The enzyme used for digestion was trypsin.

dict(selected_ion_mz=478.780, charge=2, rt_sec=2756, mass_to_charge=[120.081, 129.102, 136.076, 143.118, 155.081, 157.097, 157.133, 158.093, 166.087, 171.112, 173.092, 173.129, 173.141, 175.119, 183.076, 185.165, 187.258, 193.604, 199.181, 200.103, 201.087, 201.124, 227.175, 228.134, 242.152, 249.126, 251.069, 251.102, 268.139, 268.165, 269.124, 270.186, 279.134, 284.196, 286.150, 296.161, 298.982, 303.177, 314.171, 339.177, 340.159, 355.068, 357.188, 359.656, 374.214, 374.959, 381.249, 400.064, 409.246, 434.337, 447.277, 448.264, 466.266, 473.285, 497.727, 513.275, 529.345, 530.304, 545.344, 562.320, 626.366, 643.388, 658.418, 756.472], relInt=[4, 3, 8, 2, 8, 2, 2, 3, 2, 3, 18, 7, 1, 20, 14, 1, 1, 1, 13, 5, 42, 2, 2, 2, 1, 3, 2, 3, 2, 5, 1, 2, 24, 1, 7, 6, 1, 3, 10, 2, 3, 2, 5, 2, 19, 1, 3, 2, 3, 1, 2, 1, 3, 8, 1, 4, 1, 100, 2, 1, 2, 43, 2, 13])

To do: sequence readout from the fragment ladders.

The precursor, m/z 478.780 with charge state 2+, has neutral mass 955.545 Da.

y series, reading in from the C-terminus, initial value water plus a proton (19.018):
y1 175.119: +156.101 = R
y2 303.177: +128.058 = Q
y3 374.214: +71.037 = A
y4 473.285: +99.071 = V
y5 530.304: +57.019 = G
y6 643.388: +113.084 = L/I
y7 756.472: +113.084 = L/I
Beyond the last y ion, up to the whole peptide (MH+): 200.08 = a gap that fits A + E, or C + P (order open)

b ladder from the N-terminus, baseline proton = 1.007:
b2 201.087: +200.080 = a gap that fits A + E, or C + P (order open)
b3 314.171: +113.084 = L/I

Putting the steps together: [200.080]LLGVAQR. This is not a full sequence. L = Leu or Ile.

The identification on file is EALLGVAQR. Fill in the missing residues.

EA weighs 200.080, for the gap of 200.080.
Total: 955.545 Da calculated, 955.545 Da from the precursor.

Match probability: 99%
Fragment annotation:
530.304: y(5)
643.388: y(6)
201.087: b(2)
175.119: y(1)
374.214: y(3)
173.092: a(2)
183.076: b(2)-H2O
756.472: y(7)
199.181: internal LL-CO
314.171: b(3)
473.285: y(4)
286.150: y(2)-NH3
296.161: b(3)-H2O
357.188: y(3)-NH3
200.103: internal AQ
513.275: y(5)-NH3
158.093: y(1)-NH3
303.177: y(2)
171.112: internal LG
409.246: b(4)-H2O
129.102: internal GV-CO
466.266: b(5)-H2O
626.366: y(6)-NH3
227.175: internal LL
157.097: internal GV
143.118: internal LG-CO
228.134: internal GVA
284.196: internal LLG